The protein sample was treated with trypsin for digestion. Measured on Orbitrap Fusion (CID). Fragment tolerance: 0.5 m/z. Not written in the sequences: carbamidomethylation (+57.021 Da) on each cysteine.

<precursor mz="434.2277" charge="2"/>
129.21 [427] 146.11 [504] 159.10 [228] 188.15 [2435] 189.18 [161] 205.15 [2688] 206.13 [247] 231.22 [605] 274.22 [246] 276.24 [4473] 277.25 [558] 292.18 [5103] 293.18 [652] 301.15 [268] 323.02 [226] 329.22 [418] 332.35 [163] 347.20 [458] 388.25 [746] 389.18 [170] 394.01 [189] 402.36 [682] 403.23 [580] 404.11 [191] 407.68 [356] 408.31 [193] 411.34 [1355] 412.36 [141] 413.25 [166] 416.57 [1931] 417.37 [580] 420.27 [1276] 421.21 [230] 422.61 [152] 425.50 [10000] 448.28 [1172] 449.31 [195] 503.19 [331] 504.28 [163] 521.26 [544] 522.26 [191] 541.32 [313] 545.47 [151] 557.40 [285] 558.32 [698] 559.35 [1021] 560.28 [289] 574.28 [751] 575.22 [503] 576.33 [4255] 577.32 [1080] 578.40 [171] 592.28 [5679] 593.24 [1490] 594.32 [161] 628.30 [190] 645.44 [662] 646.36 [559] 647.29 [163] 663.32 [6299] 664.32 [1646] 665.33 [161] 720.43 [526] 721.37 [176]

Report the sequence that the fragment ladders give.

The uncharged mass of the precursor at m/z 434.2277 (2+) is 866.441 Da.

For the y series, read from the C-terminus and start from water plus a proton (19.018):
y1 205.15: +186.13 = W
y2 292.18: +87.03 = S
y3 420.27: +128.09 = K/Q
y4 521.26: +100.99 = T
y5 592.28: +71.02 = A
y6 720.43: +128.15 = K/Q
Delta (MH+ - last y): 147.02 = F

b series, reading in from the N-terminus, initial value a proton (1.007):
b2 276.24: +275.23 = a gap that may be C(+57.02) + D, or F + K/Q, or K/Q + M(+15.99) (this step gives no order)
b3 347.20: +70.96 = A
b4 448.28: +101.08 = T
b5 576.33: +128.05 = K/Q
b6 663.32: +86.99 = S
End of the b ladder to MH+ - H2O: 186.12 = W

The spectrum matches FKATQSW, whose calculated mass is 866.429 Da. Caveat: nothing in these steps tells K from Q.

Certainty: secure, 99%
Annotation: 159.10 [imm W], 188.15 [y1-NH3], 205.15 [y1], 274.22 [y2-H2O], 276.24 [b2], 292.18 [y2], 329.22 [b3-H2O], 347.20 [b3], 420.27 [y3], 421.21 [y3 M+1], 425.50 [p-H2O++], 448.28 [b4], 449.31 [b4 M+1], 503.19 [y4-H2O], 521.26 [y4], 522.26 [y4 M+1], 558.32 [b5-H2O], 559.35 [b5-NH3], 560.28 [b5-NH3 M+1], 574.28 [y5-H2O], 576.33 [b5], 577.32 [b5 M+1], 592.28 [y5], 593.24 [y5 M+1], 645.44 [b6-H2O], 663.32 [b6], 664.32 [b6 M+1], 720.43 [y6], 721.37 [y6 M+1]